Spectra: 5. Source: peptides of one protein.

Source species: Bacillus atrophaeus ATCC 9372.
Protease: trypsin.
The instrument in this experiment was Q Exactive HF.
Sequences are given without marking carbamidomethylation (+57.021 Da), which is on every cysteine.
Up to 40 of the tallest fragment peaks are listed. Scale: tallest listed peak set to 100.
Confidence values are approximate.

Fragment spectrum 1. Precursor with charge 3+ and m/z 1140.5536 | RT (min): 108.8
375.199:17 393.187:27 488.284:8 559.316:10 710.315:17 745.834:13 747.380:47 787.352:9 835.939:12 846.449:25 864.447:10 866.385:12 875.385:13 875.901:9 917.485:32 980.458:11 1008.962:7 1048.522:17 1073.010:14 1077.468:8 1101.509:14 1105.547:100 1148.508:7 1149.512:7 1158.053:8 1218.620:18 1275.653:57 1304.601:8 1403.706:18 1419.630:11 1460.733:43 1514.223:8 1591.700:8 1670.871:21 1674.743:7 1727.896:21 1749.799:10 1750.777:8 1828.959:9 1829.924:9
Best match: TPGHPEYGHTAGVDATTGPLGQGIGMAVGMAIAER, 99%
Labelled peaks: {"375.20": "y3+", "393.19": "b4+", "488.28": "y4+", "559.32": "y5+", "710.32": "b14++", "745.83": "b15++", "747.38": "y7+", "787.35": "b16-H2O++", "835.94": "y17++", "846.45": "y8+", "864.45": "y18++", "866.39": "b18-H2O++", "875.39": "b18++", "917.49": "y9+", "980.46": "b20++", "1008.96": "b21++", "1048.52": "y10+", "1073.01": "b22++", "1077.47": "b10+", "1101.51": "b23++", "1105.55": "y11+", "1148.51": "b11+", "1149.51": "b11+ isotope", "1158.05": "b24++", "1218.62": "y12+", "1275.65": "y13+", "1304.60": "b13+", "1403.71": "y14+", "1419.63": "b14+", "1460.73": "y15+", "1514.22": "y31++", "1591.70": "b16+", "1670.87": "y17+", "1674.74": "b17-H2O+", "1727.90": "y18+", "1749.80": "b18+", "1828.96": "y19+"}

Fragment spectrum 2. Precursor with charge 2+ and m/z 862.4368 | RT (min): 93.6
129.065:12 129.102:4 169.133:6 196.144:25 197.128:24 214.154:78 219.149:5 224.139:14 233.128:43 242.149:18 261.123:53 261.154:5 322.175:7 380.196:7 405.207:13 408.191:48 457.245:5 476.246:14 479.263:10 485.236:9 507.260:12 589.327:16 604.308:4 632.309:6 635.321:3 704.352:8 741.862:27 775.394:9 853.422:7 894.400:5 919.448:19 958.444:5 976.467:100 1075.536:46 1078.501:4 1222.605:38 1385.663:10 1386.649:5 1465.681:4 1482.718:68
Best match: QIPYFVGGSADLAGSNK, 99%
Labelled peaks: {"129.07": "internal AG", "129.10": "y1-H2O+", "214.15": "a2+", "224.14": "b2-H2O+", "233.13": "internal PY-CO", "242.15": "b2+", "261.12": "internal PY", "261.15": "y2+", "322.18": "b3-NH3+", "405.21": "y4+", "408.19": "internal PYF", "476.25": "y5+", "485.24": "b4-NH3+", "507.26": "internal PYFV", "589.33": "y6+", "632.31": "b5-NH3+", "704.35": "y7+", "741.86": "y15++", "775.39": "y8+", "853.42": "parent-H2O++", "919.45": "y10+", "958.44": "y11-H2O+", "976.47": "y11+", "1075.54": "y12+", "1222.61": "y13+", "1385.66": "y14+", "1465.68": "y15-NH3+", "1482.72": "y15+"}

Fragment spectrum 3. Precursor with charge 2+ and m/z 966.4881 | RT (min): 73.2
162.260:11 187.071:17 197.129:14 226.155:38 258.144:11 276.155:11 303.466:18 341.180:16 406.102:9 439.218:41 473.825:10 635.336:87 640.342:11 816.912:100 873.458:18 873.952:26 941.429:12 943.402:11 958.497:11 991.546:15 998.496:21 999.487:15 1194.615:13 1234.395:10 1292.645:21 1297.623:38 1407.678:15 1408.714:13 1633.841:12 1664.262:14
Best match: GELPKDWDKEVPVYEK, 99%
Labelled peaks: {"187.07": "b2+", "197.13": "internal VP", "226.16": "internal PK", "258.14": "y2-H2O+", "276.16": "y2+", "341.18": "internal PKD", "439.22": "y3+", "635.34": "y5+", "816.91": "y13++", "873.46": "y14++", "941.43": "b8+", "991.55": "y8+", "1292.65": "y10+", "1297.62": "b11+", "1407.68": "y11+"}

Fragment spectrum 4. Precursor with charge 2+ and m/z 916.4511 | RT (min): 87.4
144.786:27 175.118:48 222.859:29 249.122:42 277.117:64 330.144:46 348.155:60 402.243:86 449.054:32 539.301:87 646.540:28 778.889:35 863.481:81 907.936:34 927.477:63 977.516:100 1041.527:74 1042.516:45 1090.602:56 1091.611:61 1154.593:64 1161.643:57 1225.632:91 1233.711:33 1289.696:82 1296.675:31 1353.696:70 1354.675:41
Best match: EFAMGAALNGM(+15.99)ALHGGLR, 99%
Labelled peaks: {"175.12": "y1+", "249.12": "a2+", "277.12": "b2+", "330.14": "b3-H2O+", "348.16": "b3+", "402.24": "y4+", "539.30": "y5+", "863.48": "y9-CH4SO+", "907.94": "parent-NH3++", "927.48": "y9+", "977.52": "y10-CH4SO+", "1041.53": "y10+", "1090.60": "y11-CH4SO+", "1091.61": "y11-CH4SO+ isotope", "1154.59": "y11+", "1161.64": "y12-CH4SO+", "1225.63": "y12+", "1289.70": "y14-CH4SO+", "1296.68": "y13+", "1353.70": "y14+"}

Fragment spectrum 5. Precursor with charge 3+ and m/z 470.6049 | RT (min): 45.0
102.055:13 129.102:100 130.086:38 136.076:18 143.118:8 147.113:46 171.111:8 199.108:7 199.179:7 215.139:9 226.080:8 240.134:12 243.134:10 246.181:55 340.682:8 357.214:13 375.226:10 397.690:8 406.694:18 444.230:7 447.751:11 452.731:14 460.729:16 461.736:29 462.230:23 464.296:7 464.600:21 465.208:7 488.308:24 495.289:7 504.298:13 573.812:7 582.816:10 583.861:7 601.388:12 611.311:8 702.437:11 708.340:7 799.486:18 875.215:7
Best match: (-17.03)-QNEKKPTLIEVK, 99%
Labelled peaks: {"102.06": "imm(E)", "129.10": "y1-H2O+", "130.09": "y1-NH3+", "147.11": "y1+", "171.11": "internal PT-CO", "199.11": "internal PT", "215.14": "internal TL", "226.08": "b2+", "243.13": "internal IE", "246.18": "y2+", "357.21": "y3-H2O+", "375.23": "y3+", "464.30": "y8++", "464.60": "parent-H2O+++", "465.21": "b4-H2O+", "488.31": "y4+", "573.81": "b10-H2O++", "582.82": "b10++", "583.86": "y10-H2O++", "601.39": "y5+", "611.31": "b5+", "702.44": "y6+", "799.49": "y7+"}

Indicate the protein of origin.
Transketolase (BATR1942_06975, A0ABM5LWU4).

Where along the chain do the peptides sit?
TPGHPEYGHTAGVDATTGPLGQGIGMAVGMAIAER (98-132), QNEKKPTLIEVK (234-245), GELPKDWDKEVPVYEK (335-350), QIPYFVGGSADLAGSNK (370-386), EFAMGAALNGMALHGGLR (411-428).

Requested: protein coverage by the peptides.
15%, that is 98 of 667 residues.